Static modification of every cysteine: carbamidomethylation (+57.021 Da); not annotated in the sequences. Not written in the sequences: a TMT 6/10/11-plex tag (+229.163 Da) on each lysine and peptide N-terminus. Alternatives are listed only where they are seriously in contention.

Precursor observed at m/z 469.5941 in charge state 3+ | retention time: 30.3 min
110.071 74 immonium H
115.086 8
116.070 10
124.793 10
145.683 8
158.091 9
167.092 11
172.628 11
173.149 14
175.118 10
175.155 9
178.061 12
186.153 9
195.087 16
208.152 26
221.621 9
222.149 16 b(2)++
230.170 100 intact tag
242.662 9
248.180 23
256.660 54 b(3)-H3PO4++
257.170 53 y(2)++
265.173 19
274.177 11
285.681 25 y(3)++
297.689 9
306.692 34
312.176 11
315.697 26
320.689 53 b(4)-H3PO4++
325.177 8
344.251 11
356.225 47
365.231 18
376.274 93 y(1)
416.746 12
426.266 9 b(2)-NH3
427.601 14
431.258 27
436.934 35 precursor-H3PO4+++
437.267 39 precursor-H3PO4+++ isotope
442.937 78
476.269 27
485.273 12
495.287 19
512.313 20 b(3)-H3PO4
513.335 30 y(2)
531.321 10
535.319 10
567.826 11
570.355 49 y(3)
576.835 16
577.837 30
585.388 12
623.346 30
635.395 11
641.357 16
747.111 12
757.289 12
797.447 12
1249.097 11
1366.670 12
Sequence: RGS(+79.97)QVGHK
Probability: 99%
Lower-ranked matches: nothing close
Modifications: phosphorylation on S3; Formula: C51[13C]8H102N17[15N]2O18P; Error: +0.6 ppm; Share of listed intensity explained: 45%; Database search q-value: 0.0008; Neutral mass: 1405.760 Da

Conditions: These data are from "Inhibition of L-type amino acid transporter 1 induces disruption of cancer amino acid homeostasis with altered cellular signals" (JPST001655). The sample was obtained from Homo sapiens. Tryptic phosphopeptides enriched by Fe(III)-IMAC, TMT 10-plex labeled, mixed, high pH C18 fractionated; nano LC-MS/MS on Q Exactive, MS2-based TMT quantitation. Proteins were digested with trypsin. Spectrometer: Q Exactive.